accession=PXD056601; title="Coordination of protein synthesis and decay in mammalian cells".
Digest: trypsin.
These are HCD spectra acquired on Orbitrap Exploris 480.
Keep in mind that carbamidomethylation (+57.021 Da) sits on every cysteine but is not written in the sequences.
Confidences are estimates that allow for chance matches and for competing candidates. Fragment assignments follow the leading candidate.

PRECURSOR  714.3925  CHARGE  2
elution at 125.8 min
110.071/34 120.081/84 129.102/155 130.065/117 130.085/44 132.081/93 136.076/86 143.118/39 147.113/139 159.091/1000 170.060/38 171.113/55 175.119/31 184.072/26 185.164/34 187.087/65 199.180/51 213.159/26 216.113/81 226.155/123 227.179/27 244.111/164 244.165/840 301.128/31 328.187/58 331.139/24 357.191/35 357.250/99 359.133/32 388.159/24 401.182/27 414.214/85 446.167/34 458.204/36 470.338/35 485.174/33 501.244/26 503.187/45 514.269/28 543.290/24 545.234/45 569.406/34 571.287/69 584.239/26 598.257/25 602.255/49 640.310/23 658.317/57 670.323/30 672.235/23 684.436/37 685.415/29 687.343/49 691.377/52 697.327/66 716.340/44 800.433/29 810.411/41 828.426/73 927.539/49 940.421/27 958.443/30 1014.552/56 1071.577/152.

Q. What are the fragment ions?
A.
147.11: y1 +K
244.17: y2 +P
357.25: y3 +I
470.34: y4 +L
569.41: y5 +V
684.44: y6 +D
927.54: y8 +GW
1014.55: y9 +S
1071.58: y10 +G
171.11: b2 +LG
357.19: b3 +W
414.21: b4 +G
501.24: b5 +S
958.44: b9
129.10: y1-H2O
130.09: y1-NH3
226.16: y2-H2O
940.42: b9-H2O
143.12: a2
185.16: VL-CO internal
213.16: VL internal
301.13: GWG internal
328.19: DVL internal
331.14: WGS internal
359.13: GWD internal
388.16: GWGS internal
401.18: WDV internal
446.17: SGWD internal
458.20: GWDV internal
514.27: WDVL internal
159.09: imm. W

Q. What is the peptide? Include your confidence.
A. LGWGSGWDVLIPK (fairly high)

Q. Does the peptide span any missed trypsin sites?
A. Count: 0.

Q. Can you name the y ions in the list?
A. y1, y2, y3, y4, y5, y6, y8, y9 and y10.

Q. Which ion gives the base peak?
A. At m/z 159.091 the ion is imm. W, which denotes the immonium ion of tryptophan.